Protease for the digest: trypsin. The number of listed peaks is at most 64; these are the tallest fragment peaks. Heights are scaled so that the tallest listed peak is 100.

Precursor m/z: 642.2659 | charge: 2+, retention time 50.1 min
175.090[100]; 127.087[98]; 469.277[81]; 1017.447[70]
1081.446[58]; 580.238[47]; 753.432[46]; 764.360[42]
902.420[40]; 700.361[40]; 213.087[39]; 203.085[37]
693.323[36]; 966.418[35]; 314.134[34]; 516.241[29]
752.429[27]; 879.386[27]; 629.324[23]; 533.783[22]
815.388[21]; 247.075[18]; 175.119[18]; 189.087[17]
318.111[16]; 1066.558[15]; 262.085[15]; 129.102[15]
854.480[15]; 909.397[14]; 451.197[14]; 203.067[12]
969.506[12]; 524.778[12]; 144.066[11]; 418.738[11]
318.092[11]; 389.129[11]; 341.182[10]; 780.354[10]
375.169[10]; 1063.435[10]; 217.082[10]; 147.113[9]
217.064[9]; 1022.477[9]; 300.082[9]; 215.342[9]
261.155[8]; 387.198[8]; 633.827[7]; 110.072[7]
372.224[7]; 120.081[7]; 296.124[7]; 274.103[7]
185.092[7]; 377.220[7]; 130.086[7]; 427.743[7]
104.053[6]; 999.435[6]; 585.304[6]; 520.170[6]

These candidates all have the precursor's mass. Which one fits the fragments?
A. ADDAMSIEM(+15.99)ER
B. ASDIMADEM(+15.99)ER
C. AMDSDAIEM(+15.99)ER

Final answer: C, AMDSDAIEM(+15.99)ER. b and y ion matches: 5 for A, 4 for B and 11 for C.

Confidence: 0.99
Labelled peaks: Imm-M 104.053 | a2 175.090 | y1 175.119 | b2 203.085 | int. SDA 274.103 | int. DSD-18 300.082 | int. DSD 318.092 | b3 318.111 | y3-64 387.198 | int. DSDA 389.129 | y3 451.197 | y4-64 516.241 | b5 520.170 | y4 580.238 | y5-64 629.324 | y5 693.323 | y6-64 700.361 | y6 764.360 | y7-64 815.388 | y7 879.386 | y8-64 902.420 | y8 966.418 | y9-64 1017.447 | y9-18 1063.435 | y9 1081.446
Likely co-fragmented peptide: DTPDTPSVPPQK, charge 2, m/z 641.32; its peaks: y1 147.113 | b2 217.082 | b3 314.134 | y3 372.224 | y4 469.277 | y7 752.429